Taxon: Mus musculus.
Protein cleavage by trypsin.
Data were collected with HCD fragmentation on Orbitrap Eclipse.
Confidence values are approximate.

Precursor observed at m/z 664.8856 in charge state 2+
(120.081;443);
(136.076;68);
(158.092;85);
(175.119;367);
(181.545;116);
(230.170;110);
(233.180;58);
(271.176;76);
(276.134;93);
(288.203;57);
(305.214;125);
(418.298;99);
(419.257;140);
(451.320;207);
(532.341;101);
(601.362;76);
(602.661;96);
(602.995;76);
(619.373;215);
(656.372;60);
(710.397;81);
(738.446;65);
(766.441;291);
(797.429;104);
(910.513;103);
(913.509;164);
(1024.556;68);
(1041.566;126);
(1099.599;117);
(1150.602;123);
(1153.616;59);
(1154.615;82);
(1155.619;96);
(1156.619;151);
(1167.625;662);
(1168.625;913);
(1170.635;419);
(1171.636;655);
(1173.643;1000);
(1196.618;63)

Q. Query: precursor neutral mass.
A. M = (m/z − 1.00728) × 2 = 1327.757 Da.

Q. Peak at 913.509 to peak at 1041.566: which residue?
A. The gap amounts to 128.057; the matching residue is glutamine (Q) at residue mass 128.059.

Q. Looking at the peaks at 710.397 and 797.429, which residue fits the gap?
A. Subtraction gives 87.032, which matches the residue mass of serine (S) (87.032).

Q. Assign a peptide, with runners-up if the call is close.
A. (+304.21)-NLSFFQLR - 99%

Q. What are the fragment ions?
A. 175.119 y1 +R | 288.203 y2 +L | 710.397 y5 +FFQ | 797.429 y6 +S | 910.513 y7 +L | 419.257 b1 +(+304.21)-N | 532.341 b2 +L | 619.373 b3 +S | 766.441 b4 +F | 913.509 b5 +F | 1041.566 b6 +Q | 158.092 y1-NH3 | 271.176 y2-NH3 | 601.362 b3-H2O | 738.446 a4 | 656.372 prec-NH3 2+ | 120.081 imm(F) | 305.214 tag ion

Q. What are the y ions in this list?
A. y1, y2, y5, y6 and y7.

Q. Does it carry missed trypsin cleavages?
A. No.

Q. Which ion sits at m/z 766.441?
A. It is b4 at m/z 766.441: the first 4 residues (NLSF), charge 1+.

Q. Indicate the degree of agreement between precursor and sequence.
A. The expected m/z is 664.8859, making the error -0.5 ppm.